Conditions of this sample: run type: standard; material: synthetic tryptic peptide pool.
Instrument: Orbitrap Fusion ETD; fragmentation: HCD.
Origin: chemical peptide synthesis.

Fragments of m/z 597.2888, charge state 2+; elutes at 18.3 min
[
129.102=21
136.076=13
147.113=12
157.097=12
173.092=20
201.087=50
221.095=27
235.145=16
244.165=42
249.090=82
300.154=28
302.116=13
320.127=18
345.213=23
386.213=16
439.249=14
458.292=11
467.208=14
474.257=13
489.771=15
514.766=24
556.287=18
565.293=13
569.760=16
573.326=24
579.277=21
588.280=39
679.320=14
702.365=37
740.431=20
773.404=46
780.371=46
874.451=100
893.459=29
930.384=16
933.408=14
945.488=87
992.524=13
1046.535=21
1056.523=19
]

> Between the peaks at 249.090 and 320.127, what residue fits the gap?
The gap equals 71.037 and corresponds to alanine (A), which has a residue mass of 71.037.

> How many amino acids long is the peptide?
Residues: 11.

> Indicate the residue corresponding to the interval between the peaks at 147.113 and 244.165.
Between the peaks lies a gap of 97.052, matching proline (P), for which the residue mass is 97.053.

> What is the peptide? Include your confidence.
M(+15.99)TATAEVETPK, confident, 99%

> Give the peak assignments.
m/z 147.11: y(1)
m/z 244.17: y(2)
m/z 345.21: y(3)
m/z 474.26: y(4)
m/z 573.33: y(5)
m/z 702.37: y(6)
m/z 773.40: y(7)
m/z 874.45: y(8)
m/z 945.49: y(9)
m/z 1046.54: y(10)
m/z 249.09: b(2)
m/z 320.13: b(3)
m/z 129.10: y(1)-18
m/z 514.77: y(10)-18(2+)
m/z 302.12: b(3)-18
m/z 221.10: a(2)
m/z 565.29: prec-64(2+)
m/z 588.28: prec-18(2+)
m/z 173.09: int TA
m/z 201.09: int AE
m/z 300.15: int AEV

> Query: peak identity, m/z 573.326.
The signal at m/z 573.326 is annotated y(5): the last 5 residues (VETPK), charge 1+.